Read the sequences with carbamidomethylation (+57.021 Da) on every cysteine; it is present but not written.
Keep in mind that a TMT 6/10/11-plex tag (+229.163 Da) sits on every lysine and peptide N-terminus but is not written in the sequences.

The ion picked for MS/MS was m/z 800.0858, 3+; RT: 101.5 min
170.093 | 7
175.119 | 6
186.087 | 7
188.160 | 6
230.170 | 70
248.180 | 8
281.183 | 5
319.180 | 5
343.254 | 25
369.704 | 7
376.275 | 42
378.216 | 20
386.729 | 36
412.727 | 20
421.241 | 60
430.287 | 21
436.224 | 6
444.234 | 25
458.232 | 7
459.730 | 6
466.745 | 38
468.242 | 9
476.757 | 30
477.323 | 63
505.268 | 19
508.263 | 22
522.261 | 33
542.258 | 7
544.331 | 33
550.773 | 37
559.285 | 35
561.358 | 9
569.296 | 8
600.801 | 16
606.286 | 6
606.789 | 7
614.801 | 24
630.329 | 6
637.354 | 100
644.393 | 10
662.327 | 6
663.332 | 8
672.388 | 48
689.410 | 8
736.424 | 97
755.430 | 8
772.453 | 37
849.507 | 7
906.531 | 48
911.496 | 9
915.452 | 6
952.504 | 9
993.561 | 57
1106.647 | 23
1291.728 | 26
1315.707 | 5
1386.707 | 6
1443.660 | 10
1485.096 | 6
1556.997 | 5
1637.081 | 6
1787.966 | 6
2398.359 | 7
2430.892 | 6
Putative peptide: ISNQM(+15.99)CQGQLSGIVCTK
Estimated confidence: 0.90
Modifications: oxidation on M5
Elemental formula: C93[13C]8H174N26[15N]2O32S3
Calculated mass: 2397.2220 Da
Mass error: +5.6 ppm
Matched intensity: 51%
Bond coverage: 13 of 16
From protein: Fibrillin-1 (FBN1, P35555)
Residues: 190-206
Neutral mass: 2397.236 Da
Residues the ladder does not order: M5-Q7, G8-Q9
Annotated peaks: 376.28 [y1], 477.32 [y2], 637.35 [y3], 319.18 [y3^2+], 736.42 [y4], 849.51 [y5], 906.53 [y6], 993.56 [y7], 1106.65 [y8], 1291.73 [y10], 343.25 [b1], 430.29 [b2], 544.33 [b3], 672.39 [b4], 755.43 [b5-CH4SO], 915.45 [b6-CH4SO], 644.39 [a4], 186.09 [internal-QG], 230.17 [intact tag]

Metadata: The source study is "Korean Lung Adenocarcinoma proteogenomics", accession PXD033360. Sample species: Homo sapiens. Recorded for this sample: material: lung tissue; clinical group: never-smoker lung adenocarcinoma without EGFR or ALK alteration; extract: tryptic peptides, high-pH reversed-phase fraction, global proteome; fraction: 12. The proteins underwent trypsin digestion. Fragment spectra were generated by HCD and measured on Q Exactive.